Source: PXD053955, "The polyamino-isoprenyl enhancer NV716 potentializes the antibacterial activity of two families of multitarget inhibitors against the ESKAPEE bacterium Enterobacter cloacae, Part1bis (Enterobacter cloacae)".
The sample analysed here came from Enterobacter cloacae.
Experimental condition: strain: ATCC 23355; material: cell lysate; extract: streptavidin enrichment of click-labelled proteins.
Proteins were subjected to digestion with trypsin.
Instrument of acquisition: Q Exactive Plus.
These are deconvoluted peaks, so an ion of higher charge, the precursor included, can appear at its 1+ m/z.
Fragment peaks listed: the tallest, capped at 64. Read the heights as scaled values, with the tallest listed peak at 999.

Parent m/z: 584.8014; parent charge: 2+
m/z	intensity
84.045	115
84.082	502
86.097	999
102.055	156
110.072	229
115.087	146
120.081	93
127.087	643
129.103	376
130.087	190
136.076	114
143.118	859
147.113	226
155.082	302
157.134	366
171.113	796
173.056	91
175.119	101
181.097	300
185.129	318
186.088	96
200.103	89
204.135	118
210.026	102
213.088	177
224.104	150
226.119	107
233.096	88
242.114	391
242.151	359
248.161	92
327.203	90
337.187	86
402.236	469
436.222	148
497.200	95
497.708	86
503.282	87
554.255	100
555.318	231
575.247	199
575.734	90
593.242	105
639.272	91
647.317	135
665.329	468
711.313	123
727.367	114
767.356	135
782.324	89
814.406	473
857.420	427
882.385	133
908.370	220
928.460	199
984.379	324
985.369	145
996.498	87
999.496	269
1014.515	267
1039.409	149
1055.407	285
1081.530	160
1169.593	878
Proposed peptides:
- GPSLSSHTPTGK [firm]
Molecular formula: C49H81N15O18 | Calculated mass: 1167.5884 Da | Bonds covered: 8 of 11 | Neutral mass: 1167.588 Da | Peptide ends: one end was not made by the enzyme | Residues whose order the peaks leave open: G1-P2, S6-H7, P9-T10
Annotation: 147.113: y_1, 204.135: y_2, 402.236: y_4, 503.282: y_5, 727.367: y_7, 814.406: y_8, 1014.515: y_10, 155.082: b_2, 242.114: b_3, 129.103: y_1-H2O, 130.087: y_1-NH3, 224.104: b_3-H2O, 337.187: b_4-H2O, 127.087: a_2, 84.082: K-NH3 immonium, 86.097: L/I immonium, 110.072: H immonium